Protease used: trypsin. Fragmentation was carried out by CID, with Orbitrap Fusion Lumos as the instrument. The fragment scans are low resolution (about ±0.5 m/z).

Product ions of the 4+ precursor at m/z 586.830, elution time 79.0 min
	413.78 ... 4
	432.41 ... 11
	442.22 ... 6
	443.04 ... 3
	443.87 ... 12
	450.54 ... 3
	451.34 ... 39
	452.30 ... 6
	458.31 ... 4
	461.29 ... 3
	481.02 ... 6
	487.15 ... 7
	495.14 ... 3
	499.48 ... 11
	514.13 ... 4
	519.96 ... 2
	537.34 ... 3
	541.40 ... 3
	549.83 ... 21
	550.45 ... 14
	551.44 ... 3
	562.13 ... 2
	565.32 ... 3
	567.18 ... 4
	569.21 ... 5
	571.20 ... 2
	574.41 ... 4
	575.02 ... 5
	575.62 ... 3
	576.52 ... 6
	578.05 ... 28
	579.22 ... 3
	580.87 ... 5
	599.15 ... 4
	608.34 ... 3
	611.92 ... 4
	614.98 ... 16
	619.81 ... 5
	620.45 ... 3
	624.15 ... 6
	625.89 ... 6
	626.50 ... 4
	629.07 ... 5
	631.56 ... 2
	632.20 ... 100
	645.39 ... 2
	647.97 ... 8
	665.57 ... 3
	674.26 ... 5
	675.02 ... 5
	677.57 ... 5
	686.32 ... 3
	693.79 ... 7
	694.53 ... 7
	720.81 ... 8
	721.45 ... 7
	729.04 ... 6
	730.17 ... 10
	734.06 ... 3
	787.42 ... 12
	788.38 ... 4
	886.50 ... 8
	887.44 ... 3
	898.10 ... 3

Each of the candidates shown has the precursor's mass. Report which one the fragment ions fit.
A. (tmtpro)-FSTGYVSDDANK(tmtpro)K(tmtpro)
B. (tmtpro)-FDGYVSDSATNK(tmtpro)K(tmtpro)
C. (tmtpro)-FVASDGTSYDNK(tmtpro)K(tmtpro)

B: (tmtpro)-FDGYVSDSATNK(tmtpro)K(tmtpro). Matches among the b and y ions: 9 for A, 16 for B and 8 for C.

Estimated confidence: 99%
Fragment ions: 443.87 [b5^2] | 451.34 [y1] | 499.48 [y3^2] | 549.83 [y4^2] | 614.98 [b9-H2O^2] | 730.17 [y8^2] | 787.42 [b4] | 788.38 [b4 M+1] | 886.50 [b5] | 887.44 [b5 M+1]